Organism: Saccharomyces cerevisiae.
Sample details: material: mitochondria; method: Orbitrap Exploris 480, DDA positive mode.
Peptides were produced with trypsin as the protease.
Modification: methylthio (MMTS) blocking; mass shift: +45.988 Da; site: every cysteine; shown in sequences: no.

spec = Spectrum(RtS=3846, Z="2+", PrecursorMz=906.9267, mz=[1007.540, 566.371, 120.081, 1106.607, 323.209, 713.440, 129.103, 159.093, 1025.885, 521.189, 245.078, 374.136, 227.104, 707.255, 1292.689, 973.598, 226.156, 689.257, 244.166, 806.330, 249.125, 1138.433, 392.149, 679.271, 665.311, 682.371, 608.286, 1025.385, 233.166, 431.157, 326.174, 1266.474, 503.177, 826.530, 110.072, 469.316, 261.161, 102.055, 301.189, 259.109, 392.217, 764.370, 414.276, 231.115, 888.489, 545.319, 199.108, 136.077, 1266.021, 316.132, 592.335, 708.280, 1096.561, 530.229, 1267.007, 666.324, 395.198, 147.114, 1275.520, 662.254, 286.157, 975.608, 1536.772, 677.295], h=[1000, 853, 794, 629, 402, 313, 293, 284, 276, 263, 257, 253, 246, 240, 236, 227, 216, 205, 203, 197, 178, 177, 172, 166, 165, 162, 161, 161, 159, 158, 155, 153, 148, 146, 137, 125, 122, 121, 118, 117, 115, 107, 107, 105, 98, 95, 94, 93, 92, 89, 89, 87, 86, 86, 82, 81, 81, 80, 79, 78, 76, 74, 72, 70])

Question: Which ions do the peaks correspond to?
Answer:
ion	m/z
y1 +K	147.11
y2 +P	244.17
y3 +G	301.19
y4 +L	414.28
y5 +M	545.32
y6 +H	682.37
y9 +VPE	1007.54
y10 +V	1106.61
y11 +W	1292.69
y13 +DE	1536.77
b3 +EFD	392.15
b4 +E	521.19
b5 +W	707.26
b6 +V	806.33
y1-H2O	129.10
y2-H2O	226.16
b2-H2O	259.11
b3-H2O	374.14
b4-H2O	503.18
b5-H2O	689.26
a1	102.06
a2	249.13
a5	679.27
PE-CO internal	199.11
PE internal	227.10
DE internal	245.08
WV internal	286.16
EW internal	316.13
VPE internal	326.17
DEW internal	431.16
DEWV internal	530.23
PEHML internal	608.29
PEHMLG internal	665.31
imm H	110.07
imm F	120.08
imm W	159.09

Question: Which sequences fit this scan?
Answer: EFDEWVVPEHMLGPK, probability 0.90